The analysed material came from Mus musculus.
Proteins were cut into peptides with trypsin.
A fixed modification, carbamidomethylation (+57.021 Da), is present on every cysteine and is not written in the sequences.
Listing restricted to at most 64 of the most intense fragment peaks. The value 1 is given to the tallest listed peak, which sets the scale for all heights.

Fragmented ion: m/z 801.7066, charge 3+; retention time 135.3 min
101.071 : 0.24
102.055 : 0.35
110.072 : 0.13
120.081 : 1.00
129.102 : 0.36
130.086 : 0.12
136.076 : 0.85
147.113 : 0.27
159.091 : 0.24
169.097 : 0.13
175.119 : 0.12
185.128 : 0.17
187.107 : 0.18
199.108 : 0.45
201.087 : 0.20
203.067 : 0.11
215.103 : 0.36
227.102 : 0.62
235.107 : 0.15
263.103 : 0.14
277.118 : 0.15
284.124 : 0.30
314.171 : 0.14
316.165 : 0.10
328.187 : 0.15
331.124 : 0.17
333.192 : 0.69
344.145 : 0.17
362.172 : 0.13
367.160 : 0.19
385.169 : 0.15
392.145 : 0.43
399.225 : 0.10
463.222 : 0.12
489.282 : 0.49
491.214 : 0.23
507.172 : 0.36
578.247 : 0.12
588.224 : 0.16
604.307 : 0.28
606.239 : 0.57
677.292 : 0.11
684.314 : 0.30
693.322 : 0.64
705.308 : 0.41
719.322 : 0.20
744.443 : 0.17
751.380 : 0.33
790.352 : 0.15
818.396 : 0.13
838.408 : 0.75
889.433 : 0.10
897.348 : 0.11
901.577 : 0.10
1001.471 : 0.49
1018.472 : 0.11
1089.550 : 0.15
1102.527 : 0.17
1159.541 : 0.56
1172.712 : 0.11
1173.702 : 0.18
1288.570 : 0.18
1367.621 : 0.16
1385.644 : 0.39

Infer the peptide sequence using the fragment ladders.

Precursor m/z 801.7066 at 3+ works out to 2402.098 Da neutral mass.

y ladder as read from the C-terminus, with water plus a proton (19.018) as the base:
y1 147.113: +128.095 = K
y2 333.192: +186.079 = W
y 489.282: +156.090 = a gap that could be R, or G + V
y 604.307: +115.025 = D
y 751.380: +147.073 = F
y 838.408: +87.028 = S
y 1001.471: +163.063 = Y
y 1102.527: +101.056 = T
y 1159.541: +57.014 = G
y 1385.644: +226.103 = a gap that could be E + P
Intact peptide (MH+) less the final y ion: 1017.46 = a gap (residues unknown)

b series read N-terminus first; origin at a proton (1.007):
b2 215.103: +214.096 = a gap that could be D + V
b3 362.172: +147.069 = F
b4 491.214: +129.042 = E
b5 606.239: +115.025 = D
b6 705.308: +99.069 = V
b7 818.396: +113.088 = L/I
b8 889.433: +71.037 = A
b9 1018.472: +129.039 = E

Result: [gap 214.096]FEDVLAE[gap 226.103]GTYSFD[gap 156.090]WK, incomplete where a mass is shown. Mass does not tell L from I, so L stands for either.

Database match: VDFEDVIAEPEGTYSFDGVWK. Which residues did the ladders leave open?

214.096: VD, 214.095 by calculation
226.103: PE, 226.095 by calculation
156.090: GV, 156.090 by calculation
Total: 2402.095 Da calculated, 2402.098 Da from the precursor.

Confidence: confident, 99%
Peaks accounted for:
120.081 → Imm-F
136.076 → Imm-Y
838.408 → y7
333.192 → y2
693.322 → y12^2+
227.102 → int EP
606.239 → b5
1159.541 → y10
489.282 → y4
1001.471 → y8
199.108 → int EP-28
392.145 → int DFE
705.308 → b6
1385.644 → y12
507.172 → int DFED
215.103 → b2
129.102 → y1-18
102.055 → Imm-E
751.380 → y6
684.314 → y12-18^2+
284.124 → int PEG
604.307 → y5
147.113 → y1
159.091 → Imm-W
491.214 → b4
201.087 → int AE
187.107 → a2
1102.527 → y9
185.128 → int IA
344.145 → int EDV
1367.621 → y12-18
588.224 → b5-18
277.118 → int FE
328.187 → int DVI
385.169 → int PEGT
235.107 → int SF
314.171 → int IAE
263.103 → int DF
362.172 → b3
818.396 → b7
463.222 → a4
578.247 → a5
130.086 → y1-17
1018.472 → b9
399.225 → int DVIA
889.433 → b8
316.165 → y2-17